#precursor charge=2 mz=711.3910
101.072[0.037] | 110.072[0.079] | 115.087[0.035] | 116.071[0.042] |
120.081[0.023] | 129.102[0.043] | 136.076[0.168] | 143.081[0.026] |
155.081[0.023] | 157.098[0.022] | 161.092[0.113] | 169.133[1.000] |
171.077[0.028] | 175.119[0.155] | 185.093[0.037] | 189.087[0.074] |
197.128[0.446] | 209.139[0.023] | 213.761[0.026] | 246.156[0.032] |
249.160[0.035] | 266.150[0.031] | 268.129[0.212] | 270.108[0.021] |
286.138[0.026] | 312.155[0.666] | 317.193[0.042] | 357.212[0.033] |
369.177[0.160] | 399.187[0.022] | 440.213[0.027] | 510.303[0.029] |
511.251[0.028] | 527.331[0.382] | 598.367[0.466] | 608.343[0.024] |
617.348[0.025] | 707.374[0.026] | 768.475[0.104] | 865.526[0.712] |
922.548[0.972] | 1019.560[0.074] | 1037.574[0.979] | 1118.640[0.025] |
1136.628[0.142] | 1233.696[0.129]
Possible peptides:
* TSPVDGPGLAPLAAR 0.99
PTMs: none; Chemical formula: C62H104N18O20; Cleavages seen: 11 of 14; Neutral mass: 1420.767 Da
Peak labels:
175.119	y_1+
246.156	y_2+
317.193	y_3+
527.331	y_5+
598.367	y_6+
768.475	y_8+
865.526	y_9+
922.548	y_10+
1037.574	y_11+
1233.696	y_13+
617.348	y_13++
189.087	b_2+
286.138	b_3+
510.303	y_5-NH3+
1019.560	y_11-H2O+
1118.640	y_12-H2O+
608.343	y_13-H2O++
171.077	b_2-H2O+
268.129	b_3-H2O+
161.092	a_2+
115.087	int. AA-CO
143.081	int. AA
155.081	int. GP
157.098	int. SP-CO
169.133	int. PV-CO
185.093	int. SP
197.128	int. PV
270.108	int. DGP
312.155	int. PVD
369.177	int. PVDG
399.187	int. SPVD

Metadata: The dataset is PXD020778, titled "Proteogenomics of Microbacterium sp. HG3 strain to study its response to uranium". This sample is of Microbacterium sp. origin. The protease used was trypsin. MS instrument: Q Exactive HF.